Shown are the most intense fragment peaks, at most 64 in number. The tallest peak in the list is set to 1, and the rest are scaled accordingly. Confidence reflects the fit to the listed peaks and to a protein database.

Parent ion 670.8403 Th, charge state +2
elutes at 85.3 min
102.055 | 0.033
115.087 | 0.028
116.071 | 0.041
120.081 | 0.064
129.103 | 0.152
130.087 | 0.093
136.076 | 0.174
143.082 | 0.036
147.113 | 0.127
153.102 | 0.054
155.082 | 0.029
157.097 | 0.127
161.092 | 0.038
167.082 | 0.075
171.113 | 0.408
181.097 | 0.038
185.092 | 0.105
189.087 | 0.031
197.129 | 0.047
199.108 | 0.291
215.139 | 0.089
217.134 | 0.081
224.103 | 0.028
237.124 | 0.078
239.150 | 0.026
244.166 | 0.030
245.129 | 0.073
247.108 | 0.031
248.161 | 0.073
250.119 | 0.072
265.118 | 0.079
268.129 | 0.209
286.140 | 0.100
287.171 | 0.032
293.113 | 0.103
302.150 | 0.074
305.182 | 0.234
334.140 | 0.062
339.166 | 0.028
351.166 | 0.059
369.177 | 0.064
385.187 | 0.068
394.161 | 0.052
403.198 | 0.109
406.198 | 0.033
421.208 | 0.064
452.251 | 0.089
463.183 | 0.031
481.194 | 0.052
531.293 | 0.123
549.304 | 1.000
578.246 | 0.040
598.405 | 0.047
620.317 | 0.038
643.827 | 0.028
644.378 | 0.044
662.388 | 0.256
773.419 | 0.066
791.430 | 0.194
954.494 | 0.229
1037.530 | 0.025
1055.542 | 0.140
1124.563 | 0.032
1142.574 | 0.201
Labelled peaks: Imm-E at 102.055, Imm-F at 120.081, y1-H2O at 129.103, y1-NH3 at 130.087, Imm-Y at 136.076, y1 at 147.113, internal PS-CO at 157.097, internal ST-CO at 161.092, internal PS-H2O at 167.082, a2 at 171.113, b2-H2O at 181.097, internal PS at 185.092, internal ST at 189.087, b2 at 199.108, internal PF-CO at 217.134, internal TY-CO at 237.124, internal PF at 245.129, internal TY-H2O at 247.108, y2 at 248.161, internal TY at 265.118, b3-H2O at 268.129, b3 at 286.140, y3-H2O at 287.171, internal YE at 293.113, internal PFG at 302.150, y3 at 305.182, b4-H2O at 369.177, internal TYE at 394.161, internal PFGT at 403.198, internal YEL at 406.198, y4 at 452.251, internal STYE at 481.194, y5-H2O at 531.293, y5 at 549.304, internal PSTYE at 578.246, y11²⁺ at 620.317, y6-H2O at 644.378, y6 at 662.388, y7-H2O at 773.419, y7 at 791.430, y8 at 954.494, y9-H2O at 1037.530, y9 at 1055.542, y10-H2O at 1124.563, y10 at 1142.574
First choice: TPSTYELPFGTK
Chance of being right: 99%
Modified residues: none | Calculated mass: 1339.6660 Da | Matched intensity: 87% | Backbone bonds with an ion: 11 of 11 | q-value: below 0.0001 | Source protein: CMP-N-acetylneuraminate-beta-galactosamide-alpha-2,3-sialyltransferase 4 (St3gal4, Q91Y74) | Measured neutral mass: 1339.666 Da | Residues whose order the peaks leave open: none

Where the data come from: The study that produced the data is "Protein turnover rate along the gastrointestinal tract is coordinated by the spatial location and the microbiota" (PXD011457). This sample is of Mus musculus origin. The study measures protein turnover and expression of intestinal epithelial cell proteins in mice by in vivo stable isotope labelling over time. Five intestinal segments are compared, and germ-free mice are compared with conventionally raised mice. Recorded for this sample: fraction: SAX fraction pH 11. Digestion protease: trypsin. Dissociation method: HCD.